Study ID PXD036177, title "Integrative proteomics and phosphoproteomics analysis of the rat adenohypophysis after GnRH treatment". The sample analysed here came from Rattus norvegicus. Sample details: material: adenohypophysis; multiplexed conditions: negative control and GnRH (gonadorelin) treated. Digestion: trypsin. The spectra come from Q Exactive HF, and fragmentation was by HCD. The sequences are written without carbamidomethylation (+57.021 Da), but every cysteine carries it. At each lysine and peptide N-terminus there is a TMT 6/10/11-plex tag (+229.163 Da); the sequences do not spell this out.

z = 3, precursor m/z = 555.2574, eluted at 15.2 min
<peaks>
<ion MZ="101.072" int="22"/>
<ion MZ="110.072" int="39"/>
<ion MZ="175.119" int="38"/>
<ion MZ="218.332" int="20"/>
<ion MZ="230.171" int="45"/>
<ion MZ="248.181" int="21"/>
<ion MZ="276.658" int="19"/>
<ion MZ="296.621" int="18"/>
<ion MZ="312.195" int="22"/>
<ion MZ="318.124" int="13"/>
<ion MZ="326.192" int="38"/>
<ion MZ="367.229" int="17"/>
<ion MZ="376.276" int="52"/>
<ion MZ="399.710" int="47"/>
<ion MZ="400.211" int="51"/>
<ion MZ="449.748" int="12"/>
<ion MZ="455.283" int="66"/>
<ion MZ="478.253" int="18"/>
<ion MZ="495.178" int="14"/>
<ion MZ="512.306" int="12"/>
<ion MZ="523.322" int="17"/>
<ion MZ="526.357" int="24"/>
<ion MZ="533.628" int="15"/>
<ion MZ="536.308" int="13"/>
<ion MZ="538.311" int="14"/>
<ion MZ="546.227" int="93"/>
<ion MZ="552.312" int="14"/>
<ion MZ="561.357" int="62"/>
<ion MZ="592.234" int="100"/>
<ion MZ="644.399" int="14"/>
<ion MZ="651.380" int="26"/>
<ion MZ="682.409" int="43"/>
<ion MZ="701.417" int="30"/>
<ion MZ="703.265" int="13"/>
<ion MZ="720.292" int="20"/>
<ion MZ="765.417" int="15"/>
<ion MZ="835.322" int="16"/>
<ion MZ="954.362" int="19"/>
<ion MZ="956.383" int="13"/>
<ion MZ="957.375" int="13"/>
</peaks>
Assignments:
y1+ 175.119
y3+ 495.178
y4+ 592.234
y4++ 296.621
y5+ 720.292
y6+ 835.322
b3+ 455.283
b5+ 682.409
y2-NH3+ 318.124
y5-NH3+ 703.265
imm Q 101.072
whole tag 230.171
Assignment: PAGVQM(+15.99)DQPCCR, 0.99
Modified residues: oxidation on M6
Formula: C63[13C]4H111N20[15N]O22S3
Monoisotopic mass: 1662.7479 Da
Explained intensity: 35%
Cleavages seen: 7 of 11
Source protein: Endophilin-A1 (Sh3gl2, O35179)
Measured neutral mass: 1662.750 Da
Stretches of unproven order: P1-G3, V4-Q5